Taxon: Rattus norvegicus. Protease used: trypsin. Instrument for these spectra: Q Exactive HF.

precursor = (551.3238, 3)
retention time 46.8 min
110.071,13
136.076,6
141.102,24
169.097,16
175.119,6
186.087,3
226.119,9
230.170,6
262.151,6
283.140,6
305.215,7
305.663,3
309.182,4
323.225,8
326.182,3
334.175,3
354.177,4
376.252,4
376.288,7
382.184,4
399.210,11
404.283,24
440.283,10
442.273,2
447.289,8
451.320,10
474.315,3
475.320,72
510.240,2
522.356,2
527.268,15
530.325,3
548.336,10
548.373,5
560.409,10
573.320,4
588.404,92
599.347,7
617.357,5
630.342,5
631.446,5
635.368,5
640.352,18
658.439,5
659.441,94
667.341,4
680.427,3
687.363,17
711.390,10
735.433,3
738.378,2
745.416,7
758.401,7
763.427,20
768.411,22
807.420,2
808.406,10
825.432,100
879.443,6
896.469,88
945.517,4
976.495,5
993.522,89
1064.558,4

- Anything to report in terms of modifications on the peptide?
  Yes, it bears a TMTpro tag on the N-terminus.

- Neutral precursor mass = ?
  It is 1650.950 Da, since (m/z − 1.00728) × 3 gives that value.

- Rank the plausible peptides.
  [TMTpro]-VALAPAGGALQHSR (secure, 99%)

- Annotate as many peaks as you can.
  175.119 y1
262.151 y2
399.210 y3
527.268 y4
640.352 y5
711.390 y6
768.411 y7
825.432 y8
896.469 y9
993.522 y10
1064.558 y11
404.283 b1
475.320 b2
588.404 b3
659.441 b4
382.184 y3-NH3
510.240 y4-NH3
807.420 y8-H2O
808.406 y8-NH3
879.443 y9-NH3
976.495 y10-NH3
376.288 a1
560.409 a3
631.446 a4
141.102 internal AP-CO
169.097 internal AP
186.087 internal AGG
226.119 internal PAG
283.140 internal PAGG
354.177 internal PAGGA
110.071 Imm-H
305.215 cleaved tag

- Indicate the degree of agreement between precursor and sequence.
  The calculated m/z is 551.3236, so the error is +0.3 ppm.

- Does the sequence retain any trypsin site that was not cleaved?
  There are none.